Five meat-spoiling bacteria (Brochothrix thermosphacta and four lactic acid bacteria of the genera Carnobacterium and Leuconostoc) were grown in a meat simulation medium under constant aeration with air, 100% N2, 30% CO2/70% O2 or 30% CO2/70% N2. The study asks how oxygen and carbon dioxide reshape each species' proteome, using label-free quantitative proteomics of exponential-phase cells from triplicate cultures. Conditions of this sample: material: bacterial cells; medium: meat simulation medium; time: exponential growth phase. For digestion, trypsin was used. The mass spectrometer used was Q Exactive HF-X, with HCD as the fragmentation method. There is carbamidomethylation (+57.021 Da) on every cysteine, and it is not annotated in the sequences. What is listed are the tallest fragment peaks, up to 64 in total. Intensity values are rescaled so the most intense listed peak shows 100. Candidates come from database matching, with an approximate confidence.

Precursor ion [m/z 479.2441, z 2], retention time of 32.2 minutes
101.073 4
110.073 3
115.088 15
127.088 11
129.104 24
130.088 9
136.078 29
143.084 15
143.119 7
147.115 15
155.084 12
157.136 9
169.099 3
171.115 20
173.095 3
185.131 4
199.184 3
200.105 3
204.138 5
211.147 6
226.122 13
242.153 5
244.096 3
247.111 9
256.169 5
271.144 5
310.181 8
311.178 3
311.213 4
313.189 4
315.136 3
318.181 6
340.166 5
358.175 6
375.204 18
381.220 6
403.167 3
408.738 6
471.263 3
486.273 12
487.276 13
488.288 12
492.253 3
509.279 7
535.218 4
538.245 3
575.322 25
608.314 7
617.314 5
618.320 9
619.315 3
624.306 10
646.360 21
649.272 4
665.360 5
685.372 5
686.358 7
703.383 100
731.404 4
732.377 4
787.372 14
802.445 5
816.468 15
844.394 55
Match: IGYDQAYK, near certain
Mods: none; Share of listed intensity explained: 32%; Bond coverage: 7 of 7; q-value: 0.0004; Source protein: Pentapeptide repeat-containing protein (RAK27_01560, A0AAW9K1Y5); Protein positions: 189-196; Taxon: Carnobacterium maltaromaticum
Fragment assignments:
- 101.073: immonium Q
- 129.104: y1-H2O
- 130.088: y1-NH3
- 136.078: immonium Y
- 143.119: a2
- 147.115: y1
- 171.115: b2
- 310.181: y2
- 315.136: int DQA
- 381.220: y3
- 492.253: y4-NH3
- 509.279: y4
- 624.306: y5
- 787.372: y6
- 844.394: y7